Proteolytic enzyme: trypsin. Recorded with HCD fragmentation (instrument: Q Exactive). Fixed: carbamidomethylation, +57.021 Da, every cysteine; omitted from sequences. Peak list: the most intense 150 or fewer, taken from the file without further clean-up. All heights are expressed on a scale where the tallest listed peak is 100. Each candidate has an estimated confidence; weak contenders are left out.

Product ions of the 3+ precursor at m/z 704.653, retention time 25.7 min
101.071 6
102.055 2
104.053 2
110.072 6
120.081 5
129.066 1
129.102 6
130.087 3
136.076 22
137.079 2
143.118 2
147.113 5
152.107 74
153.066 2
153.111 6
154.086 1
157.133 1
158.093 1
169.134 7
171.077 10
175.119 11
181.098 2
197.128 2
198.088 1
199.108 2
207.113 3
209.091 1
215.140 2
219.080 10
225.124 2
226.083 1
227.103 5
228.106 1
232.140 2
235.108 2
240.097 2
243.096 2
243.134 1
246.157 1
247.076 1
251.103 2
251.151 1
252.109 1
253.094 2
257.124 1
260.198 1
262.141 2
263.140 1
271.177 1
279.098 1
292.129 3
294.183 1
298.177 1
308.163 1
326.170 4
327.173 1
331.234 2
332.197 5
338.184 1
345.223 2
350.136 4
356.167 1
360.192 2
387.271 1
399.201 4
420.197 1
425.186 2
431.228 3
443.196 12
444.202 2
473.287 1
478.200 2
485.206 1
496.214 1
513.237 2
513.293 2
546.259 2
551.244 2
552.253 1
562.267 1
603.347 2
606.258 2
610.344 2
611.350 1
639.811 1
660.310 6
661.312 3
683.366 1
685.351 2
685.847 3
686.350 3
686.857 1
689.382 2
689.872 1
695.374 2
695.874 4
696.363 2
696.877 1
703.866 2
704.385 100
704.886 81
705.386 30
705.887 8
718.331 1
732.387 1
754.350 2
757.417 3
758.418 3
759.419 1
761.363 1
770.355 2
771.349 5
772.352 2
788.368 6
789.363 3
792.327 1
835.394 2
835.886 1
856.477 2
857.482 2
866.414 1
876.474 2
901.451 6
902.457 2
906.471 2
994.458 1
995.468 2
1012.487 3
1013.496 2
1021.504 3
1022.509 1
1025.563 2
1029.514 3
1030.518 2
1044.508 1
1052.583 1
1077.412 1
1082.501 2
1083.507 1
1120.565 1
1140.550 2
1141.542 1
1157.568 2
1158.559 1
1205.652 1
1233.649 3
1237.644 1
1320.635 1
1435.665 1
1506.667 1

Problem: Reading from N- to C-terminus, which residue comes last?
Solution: Residue: lysine (K).

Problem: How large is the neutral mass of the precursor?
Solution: 2110.937 Da, calculated as (m/z − 1.00728) × 3.

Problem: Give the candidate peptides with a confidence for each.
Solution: DMK(cr)YADYQQIQFNHDK (very strong, 99%)

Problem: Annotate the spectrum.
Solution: Q immonium 101.071; M immonium 104.053; H immonium 110.072; F immonium 120.081; y1-H2O+ 129.102; y1-NH3+ 130.087; Y immonium 136.076; Y immonium 13C 137.079; y1+ 147.113; a2+ 219.080; b2+ 247.076; y4++ 257.124; y2+ 262.141; internal-YAD 350.136; y3+ 399.201; b3-H2O+ 425.186; internal-K(cr)YA 431.228; b3+ 443.196; b3+ 13C 444.202; b7++ 478.200; y4-NH3+ 496.214; y4+ 513.237; internal-K(cr)YAD 546.259; internal-MK(cr)YA 562.267; b4+ 606.258; y5+ 660.310; y5+ 13C 661.312; y11++ 718.331; y6-H2O+ 770.355; y6-NH3+ 771.349; y6-NH3+ 13C 772.352; y6+ 788.368; b6+ 792.327; y13++ 835.394; y7+ 901.451; y7+ 13C 902.457; y8-NH3+ 1012.487; y8-NH3+ 13C 1013.496; y8+ 1029.514; y8+ 13C 1030.518; y9-NH3+ 1140.550; y9+ 1157.568; y10+ 1320.635; y11+ 1435.665

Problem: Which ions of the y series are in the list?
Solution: y1, y2, y3, y4, y5, y6, y7, y8, y9, y10, y11 and y13.

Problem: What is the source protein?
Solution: Glucans biosynthesis protein G (mdoG, P67556), residues 53 to 68.

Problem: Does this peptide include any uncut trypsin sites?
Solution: The peptide contains none.